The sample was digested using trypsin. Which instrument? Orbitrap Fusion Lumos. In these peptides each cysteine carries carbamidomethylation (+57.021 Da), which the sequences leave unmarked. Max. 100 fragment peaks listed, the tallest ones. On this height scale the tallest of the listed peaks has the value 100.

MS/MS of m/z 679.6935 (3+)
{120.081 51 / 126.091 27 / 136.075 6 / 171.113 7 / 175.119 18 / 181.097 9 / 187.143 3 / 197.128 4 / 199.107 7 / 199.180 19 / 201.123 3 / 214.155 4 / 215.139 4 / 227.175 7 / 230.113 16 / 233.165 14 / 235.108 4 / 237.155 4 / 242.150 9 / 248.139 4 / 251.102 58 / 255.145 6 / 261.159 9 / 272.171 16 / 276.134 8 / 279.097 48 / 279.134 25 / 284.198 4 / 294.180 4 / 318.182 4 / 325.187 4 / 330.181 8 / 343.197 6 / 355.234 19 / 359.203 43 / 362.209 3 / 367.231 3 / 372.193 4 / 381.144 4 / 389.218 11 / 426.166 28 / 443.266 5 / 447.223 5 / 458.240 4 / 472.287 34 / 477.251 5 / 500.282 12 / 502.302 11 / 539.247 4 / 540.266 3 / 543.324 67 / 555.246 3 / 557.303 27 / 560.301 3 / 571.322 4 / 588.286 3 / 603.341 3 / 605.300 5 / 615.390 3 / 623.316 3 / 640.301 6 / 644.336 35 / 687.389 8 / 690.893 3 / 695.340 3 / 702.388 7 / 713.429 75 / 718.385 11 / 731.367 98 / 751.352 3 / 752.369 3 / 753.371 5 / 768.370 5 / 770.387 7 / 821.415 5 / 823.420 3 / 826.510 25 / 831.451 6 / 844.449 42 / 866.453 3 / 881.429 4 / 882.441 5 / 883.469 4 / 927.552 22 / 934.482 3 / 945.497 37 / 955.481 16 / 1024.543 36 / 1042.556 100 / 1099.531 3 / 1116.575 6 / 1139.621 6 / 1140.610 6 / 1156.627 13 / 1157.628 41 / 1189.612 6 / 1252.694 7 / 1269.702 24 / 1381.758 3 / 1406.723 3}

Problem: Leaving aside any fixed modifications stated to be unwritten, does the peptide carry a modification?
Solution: Yes; acetylation on K12.

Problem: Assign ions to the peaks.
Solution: {"y1": 175.12, "y2": 272.17, "y3": 359.20, "y4": 472.29, "y5": 543.32, "y6": 713.43, "y7": 826.51, "y8": 927.55, "y10": 1156.63, "y11": 1269.70, "b2": 279.10, "b3": 426.17, "b4": 539.25, "b5": 640.30, "b7": 881.43, "y2-NH3": 255.15, "y10-NH3": 1139.62, "y11-NH3": 1252.69, "a2": 251.10, "int(ITQ-H2O)": 325.19, "int(ITQ)": 343.20, "int(LK[+42.0106]A)": 355.23, "int(FIT)": 362.21, "imm. F": 120.08, "imm. K(ac)-NH3": 126.09, "imm. Y": 136.08}

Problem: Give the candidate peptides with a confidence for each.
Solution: DYFITQLNDTLK[+42.0106]AISPR
Probability correct: 90%

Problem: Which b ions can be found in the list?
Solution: b2, b3, b4, b5 and b7.

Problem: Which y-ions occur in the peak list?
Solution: y1, y2, y3, y4, y5, y6, y7, y8, y10 and y11.